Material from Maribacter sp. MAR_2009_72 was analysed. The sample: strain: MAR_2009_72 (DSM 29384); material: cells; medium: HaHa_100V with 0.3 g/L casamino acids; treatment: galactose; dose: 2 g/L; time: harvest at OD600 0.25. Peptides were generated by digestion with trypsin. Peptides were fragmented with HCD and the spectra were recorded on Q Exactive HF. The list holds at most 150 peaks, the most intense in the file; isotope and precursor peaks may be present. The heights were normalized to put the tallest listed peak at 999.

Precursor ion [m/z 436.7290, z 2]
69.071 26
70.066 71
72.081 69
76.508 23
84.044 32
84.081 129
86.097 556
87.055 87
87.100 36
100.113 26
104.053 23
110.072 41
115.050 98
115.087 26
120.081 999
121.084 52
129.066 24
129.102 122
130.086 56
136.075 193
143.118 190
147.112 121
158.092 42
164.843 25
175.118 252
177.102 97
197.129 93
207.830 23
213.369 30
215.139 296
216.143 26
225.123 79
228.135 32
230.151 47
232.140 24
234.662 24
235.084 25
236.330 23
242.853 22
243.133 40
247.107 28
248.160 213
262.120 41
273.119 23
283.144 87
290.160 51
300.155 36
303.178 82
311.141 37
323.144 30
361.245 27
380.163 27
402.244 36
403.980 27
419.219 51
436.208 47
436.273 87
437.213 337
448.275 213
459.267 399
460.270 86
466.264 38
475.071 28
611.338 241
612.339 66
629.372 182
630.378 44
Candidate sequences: {"GGFYSITK": "99%"}
Molecular formula: C41H61N9O12
Precursor error: -0.6 ppm
Explained intensity: 57%
Cleavages seen: 6 of 7
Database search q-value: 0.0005
Observed mass: 871.443 Da
Order not fixed by the main ion series: none
Fragment matches: 147.112 is y1 | 248.160 is y2 | 361.245 is y3 | 448.275 is y4 | 611.338 is y5 | 115.050 is b2 | 262.120 is b3 | 129.102 is y1-H2O | 130.086 is y1-NH3 | 230.151 is y2-H2O | 87.055 is a2 | 197.129 is int. IT-H2O | 215.139 is int. IT | 283.144 is int. FY-CO | 311.141 is int. FY | 84.081 is immonium K-NH3 | 86.097 is immonium L/I | 120.081 is immonium F | 136.075 is immonium Y | 87.100 is immonium L/I isotope | 121.084 is immonium F isotope | 216.143 is int. IT isotope | 612.339 is y5 isotope